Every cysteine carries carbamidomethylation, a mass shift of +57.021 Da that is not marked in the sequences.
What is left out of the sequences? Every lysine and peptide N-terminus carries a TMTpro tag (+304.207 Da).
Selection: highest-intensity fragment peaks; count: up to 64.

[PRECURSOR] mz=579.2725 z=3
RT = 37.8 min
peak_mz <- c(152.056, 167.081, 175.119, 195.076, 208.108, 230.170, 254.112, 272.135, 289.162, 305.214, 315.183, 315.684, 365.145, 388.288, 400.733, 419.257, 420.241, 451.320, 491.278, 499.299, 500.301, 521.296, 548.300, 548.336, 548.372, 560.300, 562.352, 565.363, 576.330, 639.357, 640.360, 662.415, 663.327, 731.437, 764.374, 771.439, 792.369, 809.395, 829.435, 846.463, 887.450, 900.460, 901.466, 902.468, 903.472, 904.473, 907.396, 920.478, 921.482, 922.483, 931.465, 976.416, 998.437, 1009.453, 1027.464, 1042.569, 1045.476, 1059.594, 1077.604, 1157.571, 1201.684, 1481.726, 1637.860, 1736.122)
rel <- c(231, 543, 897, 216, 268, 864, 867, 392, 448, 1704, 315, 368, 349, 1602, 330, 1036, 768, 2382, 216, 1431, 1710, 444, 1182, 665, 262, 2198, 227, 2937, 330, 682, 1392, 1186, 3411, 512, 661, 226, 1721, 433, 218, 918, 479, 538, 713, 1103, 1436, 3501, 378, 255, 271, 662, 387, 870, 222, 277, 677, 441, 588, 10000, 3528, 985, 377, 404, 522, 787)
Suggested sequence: NEDEDS[Phospho]PNK (99%)
Mods: phosphorylation on S6 | Molecular formula: C56[13C]14H113N14[15N]4O30P | Calculated mass: 1734.7959 Da | Bond coverage: 8 of 8 | Source protein: Large ribosomal subunit protein eL31 (Rpl31, P62900) | Protein positions: 93-101 | Organism: Mus musculus | Neutral mass: 1734.796 Da | Order taken from the database: none
Fragment matches:
tag ion: 305.214
b1: 419.257
y1: 451.320
b2: 548.300
y2-NH3: 548.336
y2: 565.363
y3: 662.415
b3: 663.327
y4-H3PO4: 731.437
a4: 764.374
b4: 792.369
y5-H3PO4: 846.463
b5: 907.396
b6-H3PO4: 976.416

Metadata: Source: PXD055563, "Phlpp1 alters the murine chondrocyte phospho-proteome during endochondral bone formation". The specimen is from Mus musculus. Recorded for this sample: material: chondrocytes; extract: phosphopeptide enriched (Fe-NTA); fraction: 05. For digestion, trypsin was used. Which instrument? Orbitrap Fusion Lumos.